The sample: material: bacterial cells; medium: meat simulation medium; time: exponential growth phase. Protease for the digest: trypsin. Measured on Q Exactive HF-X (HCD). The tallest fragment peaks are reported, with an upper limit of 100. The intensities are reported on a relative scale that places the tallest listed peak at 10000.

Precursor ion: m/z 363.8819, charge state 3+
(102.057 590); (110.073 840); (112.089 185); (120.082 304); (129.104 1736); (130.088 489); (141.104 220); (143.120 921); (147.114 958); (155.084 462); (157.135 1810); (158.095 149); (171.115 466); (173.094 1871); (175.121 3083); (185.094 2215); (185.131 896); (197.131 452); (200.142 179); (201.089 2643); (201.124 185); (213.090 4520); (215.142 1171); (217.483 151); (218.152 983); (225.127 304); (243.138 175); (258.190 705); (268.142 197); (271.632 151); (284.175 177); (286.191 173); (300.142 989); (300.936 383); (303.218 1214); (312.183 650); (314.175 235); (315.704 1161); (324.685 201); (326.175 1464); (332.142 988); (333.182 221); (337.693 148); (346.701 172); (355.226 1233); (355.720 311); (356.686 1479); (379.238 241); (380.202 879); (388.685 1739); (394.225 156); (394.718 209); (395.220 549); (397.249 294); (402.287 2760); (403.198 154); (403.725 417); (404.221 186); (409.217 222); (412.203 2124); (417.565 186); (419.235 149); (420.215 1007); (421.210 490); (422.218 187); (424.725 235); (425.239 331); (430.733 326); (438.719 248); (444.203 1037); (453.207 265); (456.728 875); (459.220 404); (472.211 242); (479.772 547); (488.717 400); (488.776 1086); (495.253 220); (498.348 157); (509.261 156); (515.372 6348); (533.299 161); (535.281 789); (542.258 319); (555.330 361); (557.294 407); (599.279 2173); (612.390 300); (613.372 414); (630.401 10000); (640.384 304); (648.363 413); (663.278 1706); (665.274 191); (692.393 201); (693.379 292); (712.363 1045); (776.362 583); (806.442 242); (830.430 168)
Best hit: LGINHSLAHK 0.75; or LGINHSIAHK 0.05; or none of these 0.20
Observed mass: 1088.624 Da
Peak annotations for the leading candidate:
immonium H 110.073
y1-H2O 129.104
y1-NH3 130.088
a2 143.120
y1 147.114
b2 171.115
y2 284.175
y6-H2O 2+ 337.693
y6 2+ 346.701
y7-H2O 2+ 394.718
b8-NH3 2+ 395.220
y7 2+ 403.725
y9-H2O 2+ 479.772
y9 2+ 488.776
y5 555.330
y6 692.393
y7 806.442